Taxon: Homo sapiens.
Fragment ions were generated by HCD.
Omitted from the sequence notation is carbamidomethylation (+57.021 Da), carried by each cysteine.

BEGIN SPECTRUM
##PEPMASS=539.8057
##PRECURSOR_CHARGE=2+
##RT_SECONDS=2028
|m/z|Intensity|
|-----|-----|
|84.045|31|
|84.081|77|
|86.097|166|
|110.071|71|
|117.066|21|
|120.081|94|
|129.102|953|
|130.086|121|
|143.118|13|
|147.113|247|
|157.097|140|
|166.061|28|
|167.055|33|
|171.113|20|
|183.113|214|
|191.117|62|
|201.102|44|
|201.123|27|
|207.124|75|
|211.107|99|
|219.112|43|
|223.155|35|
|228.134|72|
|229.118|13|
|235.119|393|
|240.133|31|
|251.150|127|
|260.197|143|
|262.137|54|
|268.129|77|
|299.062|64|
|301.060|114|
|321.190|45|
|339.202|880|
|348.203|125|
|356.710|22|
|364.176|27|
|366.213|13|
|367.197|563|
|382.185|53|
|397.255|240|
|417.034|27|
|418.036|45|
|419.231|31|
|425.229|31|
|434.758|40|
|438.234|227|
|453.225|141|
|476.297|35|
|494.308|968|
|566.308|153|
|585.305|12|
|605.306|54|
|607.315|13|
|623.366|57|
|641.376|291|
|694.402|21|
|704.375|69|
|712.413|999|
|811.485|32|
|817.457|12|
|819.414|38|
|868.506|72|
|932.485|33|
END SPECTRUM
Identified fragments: y1 +K = 147.113, y2 +I = 260.197, y3 +H = 397.255, y4 +P = 494.308, y5 +F = 641.376, y5++ = 321.190, y6 +A = 712.413, y6++ = 356.710, y7 +V = 811.485, y8 +G = 868.506, y8++ = 434.758, b2 +[Gln->pyro-Glu]-QV = 211.107, b3 +G = 268.129, b4 +V = 367.197, b5 +A = 438.234, b6 +F = 585.305, b8 +PH = 819.414, y1-H2O = 129.102, y1-NH3 = 130.086, y4-H2O = 476.297, a1 = 84.045, a2 = 183.113, a3 = 240.133, a4 = 339.202, int(VA-CO) = 143.118, int(VG) = 157.097, int(VA) = 171.113, int(AF-CO) = 191.117, int(PH-CO) = 207.124, int(AF) = 219.112, int(HI-CO) = 223.155, int(GVA) = 228.134, int(PH) = 235.119, int(HI) = 251.150, int(PHI) = 348.203, int(FPH) = 382.185, int(AFPH) = 453.225, immonium K-NH3 = 84.081, immonium L/I = 86.097, immonium H = 110.071, immonium F = 120.081
Possible peptides:
- [Gln->pyro-Glu]-QVGVAFPHIK | confident, 99%
Error: -0.2 ppm | Backbone bonds with an ion: 8 of 9 | Species: Homo sapiens